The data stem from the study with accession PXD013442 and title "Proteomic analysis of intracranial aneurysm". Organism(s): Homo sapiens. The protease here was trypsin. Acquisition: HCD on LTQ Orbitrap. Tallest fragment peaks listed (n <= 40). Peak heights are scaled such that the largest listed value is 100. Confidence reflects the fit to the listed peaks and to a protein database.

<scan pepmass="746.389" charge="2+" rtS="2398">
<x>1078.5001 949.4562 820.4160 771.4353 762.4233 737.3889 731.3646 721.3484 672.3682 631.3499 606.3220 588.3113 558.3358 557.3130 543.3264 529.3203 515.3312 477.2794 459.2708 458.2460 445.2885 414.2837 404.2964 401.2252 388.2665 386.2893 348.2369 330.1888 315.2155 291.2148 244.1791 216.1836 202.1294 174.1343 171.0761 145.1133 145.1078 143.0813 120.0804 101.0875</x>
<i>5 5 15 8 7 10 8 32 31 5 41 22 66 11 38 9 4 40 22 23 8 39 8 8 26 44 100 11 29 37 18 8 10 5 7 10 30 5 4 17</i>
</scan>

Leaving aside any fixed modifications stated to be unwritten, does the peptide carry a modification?
Yes, it bears an iTRAQ 4-plex tag on the N-terminus and an iTRAQ 4-plex tag on K11.

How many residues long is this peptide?
11 amino acid residues.

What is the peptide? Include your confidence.
(itraq4)-VAVEEVDEEGK(itraq4) (high, 99%)

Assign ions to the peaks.
mz,ion
348.2369,y2
386.2893,a3
606.3220,y4
477.2794,y3
414.2837,b3
543.3264,b4
291.2148,y1
721.3484,y5
672.3682,b5
145.1078,intact tag
315.2155,b2
588.3113,y4-H2O
459.2708,y3-H2O
244.1791,b1
820.4160,y6
737.3889,prec-H2O++
216.1836,a1
771.4353,b6
949.4562,y7
1078.5001,y8
515.3312,a4

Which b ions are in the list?
b1, b2, b3, b4, b5 and b6.

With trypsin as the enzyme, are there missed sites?
It has none.